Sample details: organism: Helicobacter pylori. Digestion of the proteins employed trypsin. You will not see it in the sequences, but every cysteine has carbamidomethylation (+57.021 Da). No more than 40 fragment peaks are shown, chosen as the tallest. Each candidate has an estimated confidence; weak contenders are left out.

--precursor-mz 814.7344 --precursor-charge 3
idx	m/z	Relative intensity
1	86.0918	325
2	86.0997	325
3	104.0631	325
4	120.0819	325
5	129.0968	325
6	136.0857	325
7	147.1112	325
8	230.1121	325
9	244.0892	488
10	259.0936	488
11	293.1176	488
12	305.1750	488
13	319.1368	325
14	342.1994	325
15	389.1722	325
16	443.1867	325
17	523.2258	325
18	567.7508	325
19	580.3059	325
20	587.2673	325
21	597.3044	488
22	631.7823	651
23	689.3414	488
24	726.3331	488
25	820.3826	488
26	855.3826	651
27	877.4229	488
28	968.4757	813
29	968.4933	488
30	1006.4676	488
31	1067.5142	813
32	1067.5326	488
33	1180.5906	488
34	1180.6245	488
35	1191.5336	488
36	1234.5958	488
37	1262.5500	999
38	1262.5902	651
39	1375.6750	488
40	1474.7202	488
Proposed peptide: DRNGFVMGEGAGALVLEEYESAK
Assignment confidence: 0.90
Mods: none
Calculated mass: 2441.1533 Da
Precursor error: +11.5 ppm
Bond coverage: 11 of 22
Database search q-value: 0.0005
Order not fixed by the main ion series: D1-V6, G8-E9, G10-A11, E18-A22
Fragment ions: y1+ (147.1112), y6+ (726.3331), y7+ (855.3826), y8+ (968.4757), y9+ (1067.5326), y10+ (1180.6245), y17++ (877.4229), b6+ (689.3414), b7+ (820.3826), b9+ (1006.4676), b11++ (567.7508), b12+ (1191.5336), b13+ (1262.5500), b13++ (631.7823), b14+ (1375.6750), b15+ (1474.7202), y11-NH3+ (1234.5958), b10-H2O++ (523.2258), b12-H2O++ (587.2673), internal EE (259.0936), internal EY (293.1176), immonium L/I (86.0997), immonium F (120.0819)